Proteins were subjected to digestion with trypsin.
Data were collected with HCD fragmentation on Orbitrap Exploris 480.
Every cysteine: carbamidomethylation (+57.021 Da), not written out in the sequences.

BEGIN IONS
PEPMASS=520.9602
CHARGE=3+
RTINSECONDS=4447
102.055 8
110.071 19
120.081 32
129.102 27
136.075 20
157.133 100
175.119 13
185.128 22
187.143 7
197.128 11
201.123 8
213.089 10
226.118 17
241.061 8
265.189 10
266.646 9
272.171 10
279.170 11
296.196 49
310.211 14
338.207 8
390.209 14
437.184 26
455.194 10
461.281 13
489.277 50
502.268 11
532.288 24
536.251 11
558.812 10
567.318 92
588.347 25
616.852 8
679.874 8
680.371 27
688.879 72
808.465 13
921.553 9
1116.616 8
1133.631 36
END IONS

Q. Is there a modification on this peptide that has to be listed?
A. No.

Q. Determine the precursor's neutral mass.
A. Neutral mass: 1559.859 Da; formula: (m/z − 1.00728) × 3.

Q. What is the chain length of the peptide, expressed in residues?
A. It has 15 residues.

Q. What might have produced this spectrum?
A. AIGSVPDLKTYLGAR
Probability correct: 99%
Also possible: -

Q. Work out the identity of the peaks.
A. {"157.13": "a2", "567.32": "y10²⁺", "688.88": "y13²⁺", "1133.63": "y10", "680.37": "y6", "185.13": "b2", "136.08": "imm Y", "461.28": "y8²⁺", "175.12": "y1", "808.47": "y7", "197.13": "VP internal", "921.55": "y8", "679.87": "y13-H2O²⁺", "616.85": "y11²⁺"}